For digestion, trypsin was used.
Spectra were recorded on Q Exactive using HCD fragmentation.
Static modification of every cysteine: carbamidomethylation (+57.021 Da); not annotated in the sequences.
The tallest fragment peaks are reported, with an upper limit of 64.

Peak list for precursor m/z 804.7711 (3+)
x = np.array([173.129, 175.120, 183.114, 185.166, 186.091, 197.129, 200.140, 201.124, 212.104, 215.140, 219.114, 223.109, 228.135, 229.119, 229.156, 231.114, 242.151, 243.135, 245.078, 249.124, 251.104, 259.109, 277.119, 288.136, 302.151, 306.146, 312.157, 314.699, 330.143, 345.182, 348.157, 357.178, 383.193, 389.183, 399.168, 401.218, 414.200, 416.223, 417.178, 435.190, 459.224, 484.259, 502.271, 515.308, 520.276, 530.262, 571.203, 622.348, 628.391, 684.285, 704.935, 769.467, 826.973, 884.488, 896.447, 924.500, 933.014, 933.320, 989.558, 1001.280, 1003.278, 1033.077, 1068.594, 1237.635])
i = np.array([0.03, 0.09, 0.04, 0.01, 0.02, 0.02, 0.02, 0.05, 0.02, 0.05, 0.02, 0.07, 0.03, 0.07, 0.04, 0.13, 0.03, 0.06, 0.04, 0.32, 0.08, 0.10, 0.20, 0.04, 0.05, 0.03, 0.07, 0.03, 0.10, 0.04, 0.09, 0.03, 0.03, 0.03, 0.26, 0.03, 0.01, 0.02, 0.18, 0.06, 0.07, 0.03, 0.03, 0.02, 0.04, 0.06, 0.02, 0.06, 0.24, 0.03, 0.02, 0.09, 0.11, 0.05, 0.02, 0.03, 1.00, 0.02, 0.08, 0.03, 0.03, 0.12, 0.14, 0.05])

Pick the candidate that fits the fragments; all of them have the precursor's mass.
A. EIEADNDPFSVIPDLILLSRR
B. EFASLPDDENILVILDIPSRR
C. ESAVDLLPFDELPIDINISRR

Answer: B

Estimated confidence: very high, 99%
Fragment assignments:
int SL-28	173.13
y1	175.12
int SL-18	183.11
int NI-28	200.14
int SL	201.12
int FA	219.11
int NI	228.14
int LD	229.12
int DE	245.08
a2	249.12
b2-18	259.11
b2	277.12
int FAS-18	288.14
int FAS	306.15
y5^2	314.70
b3-18	330.14
b3	348.16
int ENI	357.18
b4-18	417.18
b4	435.19
y4	515.31
b5-18	530.26
int PDDEN	571.20
y5	628.39
int PDDENI	684.29
y12^2	704.94
y13^2	769.47
y14^2	826.97
y15^2	884.49
y16-17^2	924.50
y16^2	933.01
y17^2	989.56
y18^2	1033.08
y19^2	1068.59